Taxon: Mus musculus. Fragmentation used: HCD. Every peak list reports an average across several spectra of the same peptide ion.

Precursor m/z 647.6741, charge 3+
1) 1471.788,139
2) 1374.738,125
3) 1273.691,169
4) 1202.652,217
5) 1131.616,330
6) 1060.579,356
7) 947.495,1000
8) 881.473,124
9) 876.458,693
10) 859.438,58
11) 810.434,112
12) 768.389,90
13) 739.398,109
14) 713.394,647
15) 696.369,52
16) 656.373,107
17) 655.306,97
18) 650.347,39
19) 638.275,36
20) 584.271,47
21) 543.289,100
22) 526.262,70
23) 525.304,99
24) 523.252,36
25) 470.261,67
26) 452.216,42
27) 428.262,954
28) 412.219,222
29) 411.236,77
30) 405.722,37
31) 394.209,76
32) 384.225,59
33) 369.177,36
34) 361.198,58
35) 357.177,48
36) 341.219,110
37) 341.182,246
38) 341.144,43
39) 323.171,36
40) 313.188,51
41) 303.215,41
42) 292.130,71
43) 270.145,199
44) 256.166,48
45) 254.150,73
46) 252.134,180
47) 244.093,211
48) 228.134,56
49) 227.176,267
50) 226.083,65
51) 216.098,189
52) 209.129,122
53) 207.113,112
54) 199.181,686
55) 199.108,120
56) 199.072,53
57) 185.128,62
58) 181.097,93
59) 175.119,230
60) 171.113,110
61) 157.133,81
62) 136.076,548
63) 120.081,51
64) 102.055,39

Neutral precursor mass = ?
1940.000 Da, i.e. (m/z − 1.00728) × 3.

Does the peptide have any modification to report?
No modification to report.

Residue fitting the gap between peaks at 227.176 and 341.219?
Difference 114.043, in line with asparagine (N) (residue mass 114.043).

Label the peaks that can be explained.
713.394 y(7); 357.177 y(7)²⁺; 876.458 y(8); 947.495 y(9); 1060.579 y(10); 1131.616 y(11); 1202.652 y(12); 1273.691 y(13); 1374.738 y(14); 1471.788 y(15); 227.176 b(2); 341.219 b(3); 470.261 b(4); 739.398 b(7); 810.434 b(8); 881.473 b(9); 859.438 y(8)-NH3; 650.347 b(6)-H2O; 199.181 a(2); 157.133 AI-CO internal; 171.113 GL internal; 181.097 PT-H2O internal; 185.128 AI internal; 199.108 PT internal; 216.098 NE-CO internal; 226.083 NE-H2O internal; 228.134 IN internal; 244.093 NE internal; 252.134 PTA-H2O internal; 256.166 AAI internal; 270.145 PTA internal; 292.130 AYG internal; 341.144 NEP internal; 341.182 PTAA internal; 412.219 PTAAA internal; 525.304 PTAAAI internal; 102.055 imm E; 136.076 imm Y

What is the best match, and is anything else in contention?
IINEPTAAAIAYGLDKGSH 0.99